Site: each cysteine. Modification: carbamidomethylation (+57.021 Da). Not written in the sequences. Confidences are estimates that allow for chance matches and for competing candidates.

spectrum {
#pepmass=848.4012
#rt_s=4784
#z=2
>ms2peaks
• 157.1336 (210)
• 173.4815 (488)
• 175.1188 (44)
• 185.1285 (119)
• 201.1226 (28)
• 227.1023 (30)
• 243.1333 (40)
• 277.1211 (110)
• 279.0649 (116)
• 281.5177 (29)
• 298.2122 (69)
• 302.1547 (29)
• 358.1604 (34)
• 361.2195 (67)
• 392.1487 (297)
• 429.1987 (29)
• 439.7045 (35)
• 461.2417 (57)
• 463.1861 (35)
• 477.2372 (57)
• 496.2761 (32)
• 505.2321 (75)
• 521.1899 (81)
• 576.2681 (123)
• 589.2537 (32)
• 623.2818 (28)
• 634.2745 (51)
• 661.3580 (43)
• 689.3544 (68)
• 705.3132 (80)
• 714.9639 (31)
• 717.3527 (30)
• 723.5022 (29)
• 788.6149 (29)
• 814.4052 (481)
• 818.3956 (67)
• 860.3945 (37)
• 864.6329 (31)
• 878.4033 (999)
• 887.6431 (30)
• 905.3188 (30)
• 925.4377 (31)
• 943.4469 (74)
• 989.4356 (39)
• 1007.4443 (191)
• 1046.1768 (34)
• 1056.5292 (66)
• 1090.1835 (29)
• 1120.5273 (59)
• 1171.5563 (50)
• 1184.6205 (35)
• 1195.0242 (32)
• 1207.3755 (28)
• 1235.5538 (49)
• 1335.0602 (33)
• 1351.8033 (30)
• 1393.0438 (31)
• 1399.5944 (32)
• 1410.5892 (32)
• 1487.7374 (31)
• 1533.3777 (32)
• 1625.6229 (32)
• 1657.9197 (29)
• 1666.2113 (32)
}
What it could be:
#1 AILM(+31.99)DLEPGTM(+15.99)DSVR (0.90)
Modified residues: dioxidation on M4 and oxidation on M11
Molecular formula: C69H118N18O27S2
Explained intensity: 71%
Backbone bonds with an ion: 9 of 14
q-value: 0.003
Source protein: Tubulin beta-1/beta-2 chain (TUBB1, P04690)
Position in protein: 63-77
Species: Chlamydomonas reinhardtii
Matched peaks: 878.4033 is y8, 814.4052 is y8-CH4SO, 392.1487 is LM(+31.99)D internal, 157.1336 is a2, 1007.4443 is y9, 576.2681 is b5, 185.1285 is b2, 279.0649 is M(+31.99)D internal, 277.1211 is LM(+31.99) internal, 521.1899 is M(+31.99)DLE internal, 505.2321 is ILM(+31.99)D internal, 943.4469 is y9-CH4SO, 298.2122 is b3, 689.3544 is b6, 361.2195 is y3, 818.3956 is b7, 1056.5292 is y10-CH4SO, 1120.5273 is y10, 461.2417 is b4, 1171.5563 is y11-CH4SO, 1235.5538 is y11, 175.1188 is y1, 661.3580 is a6, 243.1333 is LE internal, 989.4356 is y9-H2O, 860.3945 is y8-H2O, 439.7045 is y8^2, 358.1604 is DLE internal, 227.1023 is EP internal, 717.3527 is y7-CH4SO, 623.2818 is y5

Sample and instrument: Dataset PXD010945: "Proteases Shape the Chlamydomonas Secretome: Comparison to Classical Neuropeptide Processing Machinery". Sample source (organism): Chlamydomonas reinhardtii. Soluble secretome of mating Chlamydomonas reinhardtii gametes (plus and minus mixed) was analysed to find proteases and cleaved extracellular matrix proteins such as pherophorins. Proteins were fractionated by SDS-PAGE gel slices and identified by LC-MS/MS. Runs are replicate secretome preparations without a comparison between conditions. Conditions of this sample: material: soluble secretome of mating gametes; extract: SDS-PAGE gel slice, tryptic digest. Digestion protease: trypsin. Setup: Orbitrap Fusion, HCD.